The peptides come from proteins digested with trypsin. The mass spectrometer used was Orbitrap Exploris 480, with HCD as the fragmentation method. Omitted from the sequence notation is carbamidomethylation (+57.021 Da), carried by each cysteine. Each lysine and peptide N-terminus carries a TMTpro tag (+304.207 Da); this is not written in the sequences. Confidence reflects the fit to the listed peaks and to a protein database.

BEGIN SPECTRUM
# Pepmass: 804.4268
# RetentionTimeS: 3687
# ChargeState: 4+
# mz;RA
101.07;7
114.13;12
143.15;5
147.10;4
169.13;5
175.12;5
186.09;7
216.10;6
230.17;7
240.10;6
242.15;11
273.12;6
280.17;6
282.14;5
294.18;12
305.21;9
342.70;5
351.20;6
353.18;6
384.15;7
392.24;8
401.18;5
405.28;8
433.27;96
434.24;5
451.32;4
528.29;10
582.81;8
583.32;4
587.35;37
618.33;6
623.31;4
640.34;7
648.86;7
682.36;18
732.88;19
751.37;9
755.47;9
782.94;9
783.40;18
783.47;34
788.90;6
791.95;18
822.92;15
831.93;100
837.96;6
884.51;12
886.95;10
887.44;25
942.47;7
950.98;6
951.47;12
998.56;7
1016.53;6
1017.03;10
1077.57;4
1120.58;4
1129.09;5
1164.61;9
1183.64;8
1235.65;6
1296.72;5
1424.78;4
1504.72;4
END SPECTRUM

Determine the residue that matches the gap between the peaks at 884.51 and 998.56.
The peaks are 114.05 apart, matching asparagine (N) with residue mass 114.04.

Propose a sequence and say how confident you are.
QPGPVTNGQLQQPTTGAASGGY[Phospho]IKR
Reliability: 99%

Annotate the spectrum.
101.07: Imm-Q; 175.12: y1+; 186.09: internal GQ; 216.10: internal TN; 242.15: internal QL; 273.12: internal TNG; 305.21: whole tag; 351.20: internal PGPV; 401.18: internal TNGQ; 405.28: a1+; 433.27: b1+; 582.81: y7++; 587.35: b3+; 618.33: y8++; 682.36: y10++; 732.88: y11++; 755.47: a5+; 783.40: y12++; 783.47: b5+; 822.92: y13-H2O++; 831.93: y13++; 884.51: b6+; 886.95: y14-H2O++; 887.44: y14-NH3++; 950.98: y15-H2O++; 951.47: y15-NH3++; 998.56: b7+; 1016.53: y16++; 1017.03: y16++ isotope; 1077.57: y6+; 1164.61: y7+; 1183.64: b9+; 1235.65: y8+; 1296.72: b10+; 1424.78: b11+

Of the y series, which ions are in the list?
y1, y6, y7, y8, y10, y11, y12, y13 and y16.

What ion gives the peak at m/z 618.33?
The peak at m/z 618.33 comes from y8++, that is, the last 8 residues (ASGGYIKR), charge 2+.

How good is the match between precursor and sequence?
The error is -0.4 ppm relative to the theoretical m/z of 804.4271.